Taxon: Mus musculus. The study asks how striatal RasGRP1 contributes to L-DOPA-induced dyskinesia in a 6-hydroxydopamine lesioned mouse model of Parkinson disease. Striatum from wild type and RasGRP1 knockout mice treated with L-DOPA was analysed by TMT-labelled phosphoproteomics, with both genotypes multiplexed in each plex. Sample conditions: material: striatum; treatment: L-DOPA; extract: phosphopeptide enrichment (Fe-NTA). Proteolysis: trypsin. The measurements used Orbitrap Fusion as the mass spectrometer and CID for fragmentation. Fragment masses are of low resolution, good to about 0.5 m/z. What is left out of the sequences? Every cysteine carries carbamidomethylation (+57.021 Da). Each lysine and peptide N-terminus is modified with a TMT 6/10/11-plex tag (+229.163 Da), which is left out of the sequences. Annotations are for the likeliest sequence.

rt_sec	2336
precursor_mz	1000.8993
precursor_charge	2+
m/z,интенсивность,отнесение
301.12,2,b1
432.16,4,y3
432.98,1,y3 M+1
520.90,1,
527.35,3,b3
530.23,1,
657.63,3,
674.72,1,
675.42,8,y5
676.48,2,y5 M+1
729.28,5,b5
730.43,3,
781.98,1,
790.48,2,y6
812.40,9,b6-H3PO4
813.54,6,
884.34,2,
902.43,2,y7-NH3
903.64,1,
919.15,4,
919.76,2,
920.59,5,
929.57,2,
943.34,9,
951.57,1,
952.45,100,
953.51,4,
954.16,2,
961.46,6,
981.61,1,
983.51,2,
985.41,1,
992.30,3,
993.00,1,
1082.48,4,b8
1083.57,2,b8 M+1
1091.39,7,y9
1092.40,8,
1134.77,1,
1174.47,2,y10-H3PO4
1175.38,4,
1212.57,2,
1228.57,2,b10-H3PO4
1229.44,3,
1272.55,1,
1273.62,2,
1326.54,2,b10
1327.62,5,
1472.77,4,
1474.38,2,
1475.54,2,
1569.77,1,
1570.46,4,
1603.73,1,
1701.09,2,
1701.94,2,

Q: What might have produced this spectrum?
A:
#1 APESDT(+79.97)GDEDQDQER (prob. 0.98)

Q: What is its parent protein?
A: Erythrocyte membrane protein band 4.1 like 1 (Epb41l1, E9PV14), residues 1252 to 1266.

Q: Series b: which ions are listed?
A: b1, b3, b5, b8 and b10.

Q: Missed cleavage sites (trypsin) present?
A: No missed cleavages.